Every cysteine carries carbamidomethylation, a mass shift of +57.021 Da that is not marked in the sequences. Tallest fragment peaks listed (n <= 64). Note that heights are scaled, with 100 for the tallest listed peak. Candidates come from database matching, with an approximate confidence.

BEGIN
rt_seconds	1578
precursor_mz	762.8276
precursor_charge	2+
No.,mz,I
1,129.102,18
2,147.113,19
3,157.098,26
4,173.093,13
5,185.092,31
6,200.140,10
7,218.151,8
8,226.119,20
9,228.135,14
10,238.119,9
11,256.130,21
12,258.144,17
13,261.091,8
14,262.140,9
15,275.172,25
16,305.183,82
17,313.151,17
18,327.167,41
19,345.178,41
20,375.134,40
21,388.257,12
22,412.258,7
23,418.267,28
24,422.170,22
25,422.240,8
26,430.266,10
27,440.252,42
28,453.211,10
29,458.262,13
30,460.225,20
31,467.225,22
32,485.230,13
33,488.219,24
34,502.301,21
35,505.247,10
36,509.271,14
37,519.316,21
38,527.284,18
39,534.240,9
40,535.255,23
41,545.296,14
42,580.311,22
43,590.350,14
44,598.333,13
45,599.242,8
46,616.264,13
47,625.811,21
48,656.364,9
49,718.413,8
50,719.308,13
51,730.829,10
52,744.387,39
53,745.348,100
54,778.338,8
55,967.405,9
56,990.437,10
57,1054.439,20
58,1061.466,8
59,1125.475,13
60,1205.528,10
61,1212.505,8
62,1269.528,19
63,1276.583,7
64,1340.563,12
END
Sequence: SPAGSASSM(ox)AQEEEK, 0.99
Calculated monoisotopic mass: 1523.6410 Da | Precursor mass error: -0.2 ppm | Matched intensity: 27% | Bond coverage: 9 of 14 | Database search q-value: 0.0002 | Neutral mass: 1523.641 Da | Order not shown by the fragments: S8-Q11
Peak labels: y1 at 147.113 | y4 at 534.240 | y8 at 967.405 | y9 at 1054.439 | y10 at 1125.475 | y11 at 1212.505 | y12 at 1269.528 | y13 at 1340.563 | y14 2+ at 719.308 | b2 at 185.092 | b3 at 256.130 | b4 at 313.151 | y1-H2O at 129.102 | y2-H2O at 258.144 | y9-CH4SO at 990.437 | y12-CH4SO at 1205.528 | b3-H2O at 238.119 | b6-H2O at 453.211 | a2 at 157.098 | a3 at 228.135 | precursor-CH4SO 2+ at 730.829 | int. PAG at 226.119

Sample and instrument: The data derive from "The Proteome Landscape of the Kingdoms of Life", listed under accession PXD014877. The sample was digested using trypsin. Data were collected with HCD fragmentation on Q Exactive.